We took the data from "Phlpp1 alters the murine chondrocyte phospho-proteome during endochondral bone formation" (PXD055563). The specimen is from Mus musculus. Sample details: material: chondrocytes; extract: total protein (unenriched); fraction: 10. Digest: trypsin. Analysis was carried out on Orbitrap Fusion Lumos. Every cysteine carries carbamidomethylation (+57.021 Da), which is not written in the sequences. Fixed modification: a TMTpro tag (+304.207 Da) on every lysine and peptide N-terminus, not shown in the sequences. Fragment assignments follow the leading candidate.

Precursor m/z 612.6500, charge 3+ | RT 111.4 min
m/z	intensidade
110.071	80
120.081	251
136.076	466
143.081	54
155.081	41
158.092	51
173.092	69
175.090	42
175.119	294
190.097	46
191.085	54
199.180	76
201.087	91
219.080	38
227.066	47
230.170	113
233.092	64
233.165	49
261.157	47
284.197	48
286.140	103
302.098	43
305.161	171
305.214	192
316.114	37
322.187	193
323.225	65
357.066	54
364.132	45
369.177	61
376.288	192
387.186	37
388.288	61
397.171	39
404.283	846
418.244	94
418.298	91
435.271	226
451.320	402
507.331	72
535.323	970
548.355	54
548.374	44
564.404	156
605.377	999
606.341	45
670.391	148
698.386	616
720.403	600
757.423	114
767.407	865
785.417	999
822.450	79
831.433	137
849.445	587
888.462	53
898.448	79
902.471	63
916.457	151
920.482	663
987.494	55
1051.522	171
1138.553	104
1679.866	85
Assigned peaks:
175.12,y1 +R
322.19,y2 +F
435.27,y3 +L
548.36,y4 +L
605.38,y5 +G
720.40,y6 +D
849.45,y7 +E
920.48,y8 +A
1051.52,y9 +M
1138.55,y10 +S
404.28,b1 +V
535.32,b2 +M
698.39,b3 +Y
785.42,b4 +S
916.46,b5 +M
987.49,b6 +A
158.09,y1-NH3
305.16,y2-NH3
418.24,y3-NH3
831.43,y7-H2O
902.47,y8-H2O
767.41,b4-H2O
898.45,b5-H2O
376.29,a1
507.33,a2
670.39,a3
757.42,a4
888.46,a5
173.09,internal AE-CO
191.09,internal SM-CO
201.09,internal AE
219.08,internal SM
233.17,internal LF-CO
261.16,internal LF
284.20,internal GLL
286.14,internal DGL
302.10,internal EDG
316.11,internal AED
120.08,immonium F
136.08,immonium Y
305.21,whole tag
Possible peptides:
* VMYSMAEDGLLFR (prob. 0.99)
Formula: C76[13C]7H131N17[15N]2O23S2
Theoretical neutral mass: 1834.9282 Da
Explained intensity: 86%
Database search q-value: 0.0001
Source protein: Cationic amino acid transporter 3 (Slc7a3, P70423)
Measured neutral mass: 1834.928 Da
Stretches of unproven order: none